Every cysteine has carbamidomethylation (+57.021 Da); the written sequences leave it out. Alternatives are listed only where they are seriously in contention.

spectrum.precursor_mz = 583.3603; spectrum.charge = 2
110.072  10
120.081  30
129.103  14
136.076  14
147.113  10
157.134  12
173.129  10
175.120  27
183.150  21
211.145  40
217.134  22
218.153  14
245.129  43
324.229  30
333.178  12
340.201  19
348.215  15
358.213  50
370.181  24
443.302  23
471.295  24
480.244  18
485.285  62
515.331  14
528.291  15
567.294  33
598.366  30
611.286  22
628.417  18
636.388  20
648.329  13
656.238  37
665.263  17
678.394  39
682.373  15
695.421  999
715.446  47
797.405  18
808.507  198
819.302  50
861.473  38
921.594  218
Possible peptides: {"FPLLPLGPVGR": 0.99}
Elemental formula: C57H92N14O12
Theoretical neutral mass: 1164.7019 Da
Error: +3.5 ppm
Backbone bonds with an ion: 6 of 10
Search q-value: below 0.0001
Observed mass: 1164.706 Da
What each peak is: 120.08 = imm(F), 175.12 = y1, 183.15 = internal PL-CO, 211.15 = internal PL, 217.13 = a2, 245.13 = b2, 324.23 = internal PLL, 340.20 = b3-H2O, 348.22 = y7++, 358.21 = b3, 443.30 = a4, 471.30 = b4, 485.29 = y5, 598.37 = y6, 678.39 = y7-NH3, 695.42 = y7, 808.51 = y8, 921.59 = y9

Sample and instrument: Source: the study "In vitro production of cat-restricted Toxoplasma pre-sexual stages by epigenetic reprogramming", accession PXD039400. The study's record names Homo sapiens and Toxoplasma gondii RH. Recorded for this sample: strain: RH AP2XII-1 mAID / AP2XI-2 mAID; material: infected human foreskin fibroblast cells; genotype: AP2XII-1 and AP2XI-2 conditional double knockdown (auxin-inducible degron); treatment: indole-3-acetic acid (AP2 depletion); time: 48 h; medium: DMEM with 10% fetal bovine serum. The digesting enzyme was trypsin. The instrument was Q Exactive HF.